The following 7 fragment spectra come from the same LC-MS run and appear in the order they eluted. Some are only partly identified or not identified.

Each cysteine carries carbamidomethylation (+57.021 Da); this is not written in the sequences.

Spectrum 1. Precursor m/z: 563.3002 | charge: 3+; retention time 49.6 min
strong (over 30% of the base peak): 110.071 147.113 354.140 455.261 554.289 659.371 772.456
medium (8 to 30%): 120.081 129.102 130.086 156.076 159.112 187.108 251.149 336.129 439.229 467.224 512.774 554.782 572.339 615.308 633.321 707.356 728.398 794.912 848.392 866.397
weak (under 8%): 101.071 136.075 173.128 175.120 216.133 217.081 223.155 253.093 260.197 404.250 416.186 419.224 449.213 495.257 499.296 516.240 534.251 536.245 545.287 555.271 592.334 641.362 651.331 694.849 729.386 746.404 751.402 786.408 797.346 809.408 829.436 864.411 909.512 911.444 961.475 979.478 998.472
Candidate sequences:
  VSISKENTT[-18.0106]IVDGSGAK (65%)
  VSISKENT[-18.0106]TIVDGSGAK (10%)
  VSISKENTTIVD[-18.0106]GSGAK (5%)
  something unlisted (20%)
The peaks do not settle the modification site.
Annotated peaks, assuming the first:
- y(1), 147.11
- y(1)-H2O, 129.10
- y(7)-H2O, 615.31
- y(1)-NH3, 130.09
- b(2), 187.11
- y(7), 633.32
- y(8)-H2O, 728.40
- y(16)²⁺, 794.91
- b(14)²⁺, 707.36
- a(2), 159.11
- y(14)²⁺, 694.85
- y(6), 534.25
- y(6)-H2O, 516.24
- y(9), 829.44
- y(8), 746.40
- y(5), 419.22
- y(15)²⁺, 751.40
- y(13)²⁺, 651.33

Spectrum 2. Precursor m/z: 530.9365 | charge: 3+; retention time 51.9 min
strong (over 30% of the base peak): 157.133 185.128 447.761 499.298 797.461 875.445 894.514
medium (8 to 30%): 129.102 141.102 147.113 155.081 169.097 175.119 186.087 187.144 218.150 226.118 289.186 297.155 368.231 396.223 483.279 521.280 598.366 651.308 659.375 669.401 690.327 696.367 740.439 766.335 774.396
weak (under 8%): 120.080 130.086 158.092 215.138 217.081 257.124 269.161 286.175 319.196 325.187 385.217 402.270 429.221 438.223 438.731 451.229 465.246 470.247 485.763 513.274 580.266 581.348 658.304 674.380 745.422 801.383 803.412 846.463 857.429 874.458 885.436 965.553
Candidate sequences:
  DRIPVDKDAEFER selected as M+1 (90%)
Formula: C68H108N20O24 | Order not fixed by the main ion series: D1-I3, P4-D6, F11-E12
Annotated peaks:
- y(3)²⁺, 226.12
- y(6), 766.34
- y(1), 175.12
- b(6), 696.37
- y(5), 651.31
- b(3), 385.22
- y(1)-NH3, 158.09
- y(4), 580.27
- y(3), 451.23
- b(8)²⁺, 470.25
- imm(F), 120.08
- b(4)-NH3, 465.25

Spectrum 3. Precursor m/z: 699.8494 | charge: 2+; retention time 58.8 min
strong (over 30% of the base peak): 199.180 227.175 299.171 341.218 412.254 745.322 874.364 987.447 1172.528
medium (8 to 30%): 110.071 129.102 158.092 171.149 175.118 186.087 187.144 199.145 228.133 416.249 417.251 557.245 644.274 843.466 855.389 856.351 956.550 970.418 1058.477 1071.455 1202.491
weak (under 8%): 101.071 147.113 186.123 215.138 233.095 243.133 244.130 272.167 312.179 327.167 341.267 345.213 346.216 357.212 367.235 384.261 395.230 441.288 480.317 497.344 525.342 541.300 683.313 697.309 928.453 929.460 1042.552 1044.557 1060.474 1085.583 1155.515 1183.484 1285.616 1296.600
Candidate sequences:
  ILNALETSNN[-17.0265]GNR (25%)
  ILNALETSNNGN[-17.0265]R (25%)
  ILNALETSN[-17.0265]NGNR (25%)
  something unlisted (25%)
The peaks do not settle the modification site.
Annotated peaks, assuming the first:
- y(8), 874.36
- y(7), 745.32
- y(11), 1172.53
- a(2), 199.18
- y(9), 987.45
- b(3), 341.22
- b(2), 227.18
- int(LNA), 299.17
- b(4), 412.25
- y(10), 1058.48
- y(6), 644.27
- y(9)-NH3, 970.42
- int(NA), 186.09
- int(LN), 228.13
- y(1), 175.12
- y(8)-H2O, 856.35
- y(1)-NH3, 158.09
- y(5), 557.25
- a(4), 384.26
- int(LE-CO), 215.14
- y(12), 1285.62
- b(5), 525.34
- b(4)-NH3, 395.23
- a(5), 497.34
- int(LE), 243.13

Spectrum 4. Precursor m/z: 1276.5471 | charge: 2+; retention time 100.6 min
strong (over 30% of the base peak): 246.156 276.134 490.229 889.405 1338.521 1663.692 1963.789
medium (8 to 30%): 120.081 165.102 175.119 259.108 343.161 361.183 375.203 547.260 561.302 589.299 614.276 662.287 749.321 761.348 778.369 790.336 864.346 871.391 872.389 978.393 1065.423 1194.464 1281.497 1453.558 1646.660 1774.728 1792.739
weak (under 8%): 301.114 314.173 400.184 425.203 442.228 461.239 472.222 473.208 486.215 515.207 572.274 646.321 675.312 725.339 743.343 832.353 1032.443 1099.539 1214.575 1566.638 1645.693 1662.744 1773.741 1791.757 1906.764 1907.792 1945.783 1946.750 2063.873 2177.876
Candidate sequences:
  FQVDVGDQPLN[+0.9840]GSESNDSDWDAR (99%)
Formula: C106H154N30O44 | Order not fixed by the main ion series: F1-Q2
Annotated peaks:
- y(15), 1663.69
- b(2), 276.13
- y(12), 1338.52
- b(4), 490.23
- y(2), 246.16
- b(8), 889.41
- y(18), 1963.79
- imm(F), 120.08
- y(4), 547.26
- y(9), 1065.42
- y(13), 1453.56
- b(5), 589.30
- y(6), 749.32
- b(3), 375.20
- y(3), 361.18
- b(7), 761.35
- y(5), 662.29
- y(1), 175.12
- a(5), 561.30
- y(10), 1194.46
- y(16)-NH3, 1774.73
- y(7), 864.35
- y(11), 1281.50
- b(8)-NH3, 872.39
- y(15)-NH3, 1646.66
- b(8)-H2O, 871.39
- int(QVD), 343.16
- y(8), 978.39
- b(2)-NH3, 259.11
- y(16), 1791.76
- b(6), 646.32
- b(11), 1214.58
- b(7)-H2O, 743.34
- int(VDV), 314.17
- y(14), 1566.64
- int(VGDQ), 400.18
- int(GDQ), 301.11
- y(20), 2177.88
- int(QVDV), 442.23
- b(4)-NH3, 473.21
- b(5)-NH3, 572.27
- y(17), 1906.76
- y(15)²⁺, 832.35
- b(10), 1099.54
- y(18)-NH3, 1946.75
- y(18)-H2O, 1945.78
- y(16)-H2O, 1773.74
- b(4)-H2O, 472.22

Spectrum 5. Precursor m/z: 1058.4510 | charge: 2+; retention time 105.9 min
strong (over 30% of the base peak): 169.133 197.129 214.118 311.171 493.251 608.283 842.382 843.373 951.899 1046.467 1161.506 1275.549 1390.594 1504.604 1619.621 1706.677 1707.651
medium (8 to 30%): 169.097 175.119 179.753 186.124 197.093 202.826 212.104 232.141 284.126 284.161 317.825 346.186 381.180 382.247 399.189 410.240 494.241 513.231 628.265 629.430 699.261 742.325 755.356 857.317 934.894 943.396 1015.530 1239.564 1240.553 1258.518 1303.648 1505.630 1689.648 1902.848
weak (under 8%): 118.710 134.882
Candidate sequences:
  VNPVSDNN[+0.9840]NDGFSFDFNGR (80%)
  VNPVSDN[+0.9840]NNDGFSFDFNGR (20%)
The peaks do not settle the modification site.
Annotated peaks, assuming the first:
- y(17)²⁺, 951.90
- y(15), 1706.68
- b(2), 214.12
- b(3), 311.17
- y(7), 842.38
- int(PV-CO), 169.13
- y(9), 1046.47
- y(13), 1504.60
- y(4), 493.25
- y(11), 1275.55
- int(PV), 197.13
- y(14), 1619.62
- y(5), 608.28
- y(10), 1161.51
- y(6), 755.36
- b(4), 410.24
- y(2), 232.14
- a(4), 382.25
- int(PVS), 284.16
- int(PVSD), 399.19
- a(2), 186.12
- y(3), 346.19
- y(15)-NH3, 1689.65
- y(17)-NH3²⁺, 943.40
- y(1), 175.12
- int(PVSDN), 513.23
- b(2)-NH3, 197.09
- y(11)-NH3, 1258.52
- int(NP), 212.10

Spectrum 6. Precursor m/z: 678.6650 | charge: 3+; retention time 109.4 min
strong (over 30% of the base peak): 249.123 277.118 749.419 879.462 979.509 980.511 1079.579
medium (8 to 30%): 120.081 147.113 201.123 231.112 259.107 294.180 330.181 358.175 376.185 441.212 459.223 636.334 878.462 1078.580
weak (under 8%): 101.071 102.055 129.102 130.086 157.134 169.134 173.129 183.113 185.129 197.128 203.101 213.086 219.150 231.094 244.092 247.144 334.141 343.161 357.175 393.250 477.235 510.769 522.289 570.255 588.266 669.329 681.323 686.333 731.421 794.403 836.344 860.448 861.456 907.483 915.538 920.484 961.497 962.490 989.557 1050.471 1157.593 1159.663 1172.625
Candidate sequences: no confident match

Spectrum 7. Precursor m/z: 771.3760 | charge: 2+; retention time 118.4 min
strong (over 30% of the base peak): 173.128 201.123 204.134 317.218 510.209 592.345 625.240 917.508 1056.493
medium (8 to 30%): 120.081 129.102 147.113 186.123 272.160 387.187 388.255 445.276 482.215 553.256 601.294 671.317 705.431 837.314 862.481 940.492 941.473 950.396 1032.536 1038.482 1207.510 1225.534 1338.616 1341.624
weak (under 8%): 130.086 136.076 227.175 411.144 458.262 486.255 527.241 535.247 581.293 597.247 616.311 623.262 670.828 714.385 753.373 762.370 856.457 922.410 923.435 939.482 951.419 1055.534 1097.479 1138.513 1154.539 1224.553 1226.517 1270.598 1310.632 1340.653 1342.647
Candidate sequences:
  SLADVDPDIFGAIGK with an aluminium ion in place of three protons (+23.958 Da); the site is not settled (90%)
Annotated peaks:
- y(2), 204.13
- y(9), 917.51
- b(6), 625.24
- a(2), 173.13
- b(2), 201.12
- y(6), 592.35
- y(3), 317.22
- y(10), 1056.49
- y(5), 445.28
- b(4), 387.19
- y(1), 147.11
- y(1)-H2O, 129.10
- b(13), 1338.62
- b(12), 1225.53
- y(13)²⁺, 671.32
- b(8), 837.31
- y(2)-H2O, 186.12
- b(9), 950.40
- b(3), 272.16
- y(10)-H2O, 1038.48
- y(4), 388.26
- b(12)-H2O, 1207.51
- int(PDIFGA), 601.29
- imm(F), 120.08
- y(7), 705.43
- y(13), 1341.62
- a(9), 922.41
- a(5), 458.26
- y(1)-NH3, 130.09
- b(5), 486.26
- y(12), 1270.60
- prec-H2O²⁺, 762.37
- a(6), 597.25
- b(10), 1097.48

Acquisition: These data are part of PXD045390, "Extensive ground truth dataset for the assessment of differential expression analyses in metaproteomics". FASP (pure cultures, matrix 1) or S-Trap (matrices 2, 3) lysis and tryptic digestion, C18 desalting; peptides mixed at defined ratios; 1 µg on 75 cm C18 nanoLC, 140 min gradient, Orbitrap Exploris 480 DDA top15. Digestion of the proteins employed trypsin. Spectra were acquired by HCD fragmentation; the instrument was Orbitrap Exploris 480.